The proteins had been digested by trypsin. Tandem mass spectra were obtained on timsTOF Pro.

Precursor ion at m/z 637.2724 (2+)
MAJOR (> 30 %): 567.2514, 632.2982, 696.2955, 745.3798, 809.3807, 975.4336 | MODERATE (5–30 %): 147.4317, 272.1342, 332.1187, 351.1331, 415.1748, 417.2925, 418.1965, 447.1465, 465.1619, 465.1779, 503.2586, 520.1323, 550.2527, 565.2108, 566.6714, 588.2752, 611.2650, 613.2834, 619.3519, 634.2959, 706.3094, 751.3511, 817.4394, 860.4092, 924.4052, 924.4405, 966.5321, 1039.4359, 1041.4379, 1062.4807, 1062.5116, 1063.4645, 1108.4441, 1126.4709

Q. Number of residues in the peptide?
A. 11 residues.

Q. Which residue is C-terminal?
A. Arginine, symbol R.

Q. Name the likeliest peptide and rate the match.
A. FSDDIESM(ox)TGR
Chance of being right: 0.99

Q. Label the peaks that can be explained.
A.
y6 696.2955
y6-64 632.2982
y5 567.2514
y7-64 745.3798
y7 809.3807
y9-64 975.4336
b3-18 332.1187
y5-64 503.2586
y8-64 860.4092
y10 1126.4709
b4 465.1619
y8 924.4052
b4-18 447.1465
y9 1039.4359
y10-18 1108.4441

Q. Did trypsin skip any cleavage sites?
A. No.

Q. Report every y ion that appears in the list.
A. y5, y6, y7, y8, y9 and y10.